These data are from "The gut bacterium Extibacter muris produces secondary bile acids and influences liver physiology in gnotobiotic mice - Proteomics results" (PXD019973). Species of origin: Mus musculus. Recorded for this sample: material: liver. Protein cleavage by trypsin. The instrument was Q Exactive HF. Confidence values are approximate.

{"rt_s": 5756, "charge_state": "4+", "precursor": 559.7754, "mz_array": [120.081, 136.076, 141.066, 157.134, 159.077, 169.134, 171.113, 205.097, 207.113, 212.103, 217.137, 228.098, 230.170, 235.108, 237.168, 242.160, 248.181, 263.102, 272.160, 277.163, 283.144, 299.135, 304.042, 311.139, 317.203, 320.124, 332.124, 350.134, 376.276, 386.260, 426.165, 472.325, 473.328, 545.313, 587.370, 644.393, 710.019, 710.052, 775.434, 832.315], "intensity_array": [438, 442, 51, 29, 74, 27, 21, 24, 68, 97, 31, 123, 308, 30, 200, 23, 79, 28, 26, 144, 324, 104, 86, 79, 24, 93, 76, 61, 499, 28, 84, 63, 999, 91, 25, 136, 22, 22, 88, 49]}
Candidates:
- YFDSFGDLSSASAIMGNPK(+229.16) (confidence 0.90)
Molecular formula: C97[13C]4H151N22[15N]O32S; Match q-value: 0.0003; Neutral mass: 2235.072 Da; Residues the ladder does not order: Y1-F2, S4-D7, L8-I14
Fragment assignments: 120.081: F immonium; 136.076: Y immonium; 141.066: internal SA-H2O; 159.077: internal SA; 205.097: internal FG; 207.113: internal SF-CO; 212.103: internal NP; 230.170: whole tag; 235.108: internal SF; 237.168: y2^2; 263.102: internal FD; 272.160: internal SAI; 283.144: a2; 311.139: b2; 320.124: internal FGD; 332.124: internal FDS-H2O; 350.134: internal FDS; 376.276: y1; 426.165: b3; 473.328: y2; 587.370: y3; 644.393: y4; 775.434: y5; 832.315: b7